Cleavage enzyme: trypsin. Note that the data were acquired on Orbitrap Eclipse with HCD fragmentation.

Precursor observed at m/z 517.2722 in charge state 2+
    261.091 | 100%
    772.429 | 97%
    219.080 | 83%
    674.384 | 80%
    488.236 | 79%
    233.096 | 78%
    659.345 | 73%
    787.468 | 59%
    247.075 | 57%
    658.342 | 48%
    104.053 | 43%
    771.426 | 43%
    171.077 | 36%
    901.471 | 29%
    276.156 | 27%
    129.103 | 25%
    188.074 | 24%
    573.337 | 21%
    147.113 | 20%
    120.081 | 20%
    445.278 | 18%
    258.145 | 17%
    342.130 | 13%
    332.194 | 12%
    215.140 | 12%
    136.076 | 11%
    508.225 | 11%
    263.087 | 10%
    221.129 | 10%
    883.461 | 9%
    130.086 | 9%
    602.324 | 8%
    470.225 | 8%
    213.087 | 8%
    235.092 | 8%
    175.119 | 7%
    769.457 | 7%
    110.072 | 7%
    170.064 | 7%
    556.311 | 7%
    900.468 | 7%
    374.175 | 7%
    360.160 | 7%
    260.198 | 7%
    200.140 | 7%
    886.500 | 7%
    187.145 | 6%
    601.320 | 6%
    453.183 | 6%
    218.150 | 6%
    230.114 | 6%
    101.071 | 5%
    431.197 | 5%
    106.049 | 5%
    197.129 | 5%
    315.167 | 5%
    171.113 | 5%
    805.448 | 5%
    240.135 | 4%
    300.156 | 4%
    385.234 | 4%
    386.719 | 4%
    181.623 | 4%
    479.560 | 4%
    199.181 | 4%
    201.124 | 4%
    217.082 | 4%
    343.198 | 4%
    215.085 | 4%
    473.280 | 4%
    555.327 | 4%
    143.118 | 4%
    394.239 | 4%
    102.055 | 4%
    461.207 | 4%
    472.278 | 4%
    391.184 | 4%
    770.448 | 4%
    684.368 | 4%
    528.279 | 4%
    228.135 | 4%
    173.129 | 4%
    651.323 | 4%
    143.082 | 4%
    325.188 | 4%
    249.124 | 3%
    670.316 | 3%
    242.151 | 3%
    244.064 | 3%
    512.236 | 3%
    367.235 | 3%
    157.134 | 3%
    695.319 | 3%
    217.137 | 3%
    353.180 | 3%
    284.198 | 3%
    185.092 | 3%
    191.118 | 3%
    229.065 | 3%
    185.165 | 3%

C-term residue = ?
Lysine, i.e. K.

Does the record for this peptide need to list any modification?
The answer is no.

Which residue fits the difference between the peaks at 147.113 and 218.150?
The residue matching the gap of 71.037 is alanine (A), residue mass 71.037.

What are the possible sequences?
DMLTQLNAK (confidence 99%)

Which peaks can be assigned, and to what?
- immonium Q, 101.071
- immonium M, 104.053
- y1-H2O, 129.103
- y1-NH3, 130.086
- y1, 147.113
- y2-H2O, 200.140
- y2-NH3, 201.124
- y2, 218.150
- a2, 219.080
- b2-H2O, 229.065
- b2, 247.075
- y3-NH3, 315.167
- internal LTQ-H2O, 325.188
- y3, 332.194
- internal LTQ, 343.198
- b3, 360.160
- y7-H2O^2, 385.234
- y7^2, 394.239
- y4, 445.278
- b4, 461.207
- y5-NH3, 556.311
- y5, 573.337
- y6, 674.384
- y7-H2O, 769.457
- y7-NH3, 770.448
- y7, 787.468

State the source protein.
Utrophin (Utrn, A0A8C2MXZ2), residues 1949 to 1957 (shared; other genes: 1).

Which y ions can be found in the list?
y1, y2, y3, y4, y5, y6 and y7.

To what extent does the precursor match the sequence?
The deviation from the calculated m/z of 517.2710 is +2.4 ppm.

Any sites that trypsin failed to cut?
None were missed.